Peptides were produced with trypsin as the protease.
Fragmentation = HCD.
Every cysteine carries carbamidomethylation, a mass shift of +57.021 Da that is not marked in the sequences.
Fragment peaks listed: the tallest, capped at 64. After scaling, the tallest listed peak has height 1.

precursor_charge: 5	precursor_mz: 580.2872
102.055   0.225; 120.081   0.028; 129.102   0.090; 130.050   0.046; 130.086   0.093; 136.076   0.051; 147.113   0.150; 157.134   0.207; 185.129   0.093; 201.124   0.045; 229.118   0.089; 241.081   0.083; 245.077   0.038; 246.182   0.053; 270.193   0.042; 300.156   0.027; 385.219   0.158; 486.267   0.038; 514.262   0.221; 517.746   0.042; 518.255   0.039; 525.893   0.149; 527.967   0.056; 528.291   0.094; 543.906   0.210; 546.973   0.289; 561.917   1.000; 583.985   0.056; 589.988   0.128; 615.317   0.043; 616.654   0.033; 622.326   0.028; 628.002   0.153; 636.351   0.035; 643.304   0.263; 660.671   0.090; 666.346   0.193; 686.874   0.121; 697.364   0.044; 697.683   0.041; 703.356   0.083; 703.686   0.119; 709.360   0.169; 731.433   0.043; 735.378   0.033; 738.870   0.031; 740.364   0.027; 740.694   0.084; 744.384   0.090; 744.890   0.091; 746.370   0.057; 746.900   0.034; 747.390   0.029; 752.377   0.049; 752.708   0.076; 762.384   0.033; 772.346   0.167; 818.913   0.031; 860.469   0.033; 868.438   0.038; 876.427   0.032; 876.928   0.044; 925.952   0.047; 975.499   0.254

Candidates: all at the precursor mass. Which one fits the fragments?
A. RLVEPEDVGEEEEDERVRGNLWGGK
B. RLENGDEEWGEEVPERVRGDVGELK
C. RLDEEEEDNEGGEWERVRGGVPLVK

RLDEEEEDNEGGEWERVRGGVPLVK, choice C.

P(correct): 0.99
What each peak is: y15(3+) = 546.973 | b5 = 643.304 | Imm-E = 102.055 | b4 = 514.262 | y18(3+) = 666.346 | y19(3+) = 709.360 | b6 = 772.346 | b3 = 385.219 | y17(3+) = 628.002 | y1 = 147.113 | y16(3+) = 589.988 | y1-NH3 = 130.086 | y1-H2O = 129.102 | y20(3+) 13C = 752.708 | y14(3+) = 527.967 | y2 = 246.182 | y20(3+) = 752.377 | b2 = 270.193 | a4 = 486.267